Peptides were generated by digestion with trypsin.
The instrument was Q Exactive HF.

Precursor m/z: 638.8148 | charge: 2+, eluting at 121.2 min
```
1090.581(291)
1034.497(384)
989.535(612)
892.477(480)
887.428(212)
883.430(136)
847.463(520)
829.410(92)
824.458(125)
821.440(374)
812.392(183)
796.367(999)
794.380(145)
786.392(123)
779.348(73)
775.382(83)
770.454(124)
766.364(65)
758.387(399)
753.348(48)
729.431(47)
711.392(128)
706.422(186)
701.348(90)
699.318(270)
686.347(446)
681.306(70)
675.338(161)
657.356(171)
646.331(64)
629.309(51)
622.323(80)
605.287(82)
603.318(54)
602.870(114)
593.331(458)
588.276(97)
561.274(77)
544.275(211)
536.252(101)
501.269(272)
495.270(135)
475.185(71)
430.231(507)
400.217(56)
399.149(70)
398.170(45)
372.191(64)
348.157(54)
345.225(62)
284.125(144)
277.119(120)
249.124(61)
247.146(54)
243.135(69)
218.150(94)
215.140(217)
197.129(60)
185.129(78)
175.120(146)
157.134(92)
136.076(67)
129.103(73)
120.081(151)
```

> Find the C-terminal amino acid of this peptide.
Residue: lysine (K).

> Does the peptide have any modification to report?
None to report.

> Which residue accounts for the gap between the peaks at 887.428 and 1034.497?
Spacing 147.069 -> phenylalanine (F), residue mass 147.068.

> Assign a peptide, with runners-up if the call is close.
EIFEAWAPDAK
Confidence: very high

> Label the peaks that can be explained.
ion	m/z
immonium F	120.081
y1-H2O	129.103
a2	215.140
y2	218.150
b2	243.135
int APD	284.125
int FEA	348.157
b3-H2O	372.191
y4	430.231
y5	501.269
y7	758.387
y8	887.428
y9	1034.497
Likely interfering peptide: AITPADLPTTFK, charge 2, m/z 637.86; its peaks: b2 185.129, y5 593.331, y7 821.440, y8 892.477, y9 989.535, y10 1090.581